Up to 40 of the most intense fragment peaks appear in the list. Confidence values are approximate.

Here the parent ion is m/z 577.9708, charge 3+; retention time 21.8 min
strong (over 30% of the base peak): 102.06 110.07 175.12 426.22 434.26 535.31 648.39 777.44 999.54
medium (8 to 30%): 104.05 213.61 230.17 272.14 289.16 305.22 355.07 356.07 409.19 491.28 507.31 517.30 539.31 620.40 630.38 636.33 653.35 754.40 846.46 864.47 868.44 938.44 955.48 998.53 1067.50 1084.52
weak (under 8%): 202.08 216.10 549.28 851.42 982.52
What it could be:
#1 [TMTpro]-ETLESNTNLHNR | 99%
Mods: a TMTpro tag on the N-terminus; Mass error: +1.9 ppm; Share of listed intensity explained: 83%; Backbone bonds with an ion: 11 of 11; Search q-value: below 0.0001; From protein: E3 ubiquitin-protein ligase Praja-2 (Pja2, Q80U04); Position in protein: 130-141; Taxon: Mus musculus; Observed mass: 1730.891 Da
Peak identities:
- 535.31: b2
- 648.39: b3
- 434.26: b1
- 102.06: immonium E
- 175.12: y1
- 426.22: y3
- 110.07: immonium H
- 777.44: b4
- 653.35: y5
- 517.30: b2-H2O
- 539.31: y4
- 754.40: y6
- 289.16: y2
- 955.48: y8
- 409.19: y3-NH3
- 938.44: y8-NH3
- 620.40: a3
- 868.44: y7
- 630.38: b3-H2O
- 305.22: cleaved tag
- 1084.52: y9
- 846.46: b5-H2O
- 507.31: a2
- 1067.50: y9-NH3
- 213.61: y3++
- 864.47: b5
- 272.14: y2-NH3
- 636.33: y5-NH3
- 851.42: y7-NH3
- 202.08: int. SN
- 216.10: int. NT

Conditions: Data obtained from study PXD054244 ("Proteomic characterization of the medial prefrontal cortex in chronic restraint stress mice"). The biological source of the sample is Mus musculus. Proteolytic enzyme: trypsin. The measurements were made on Orbitrap Fusion Lumos.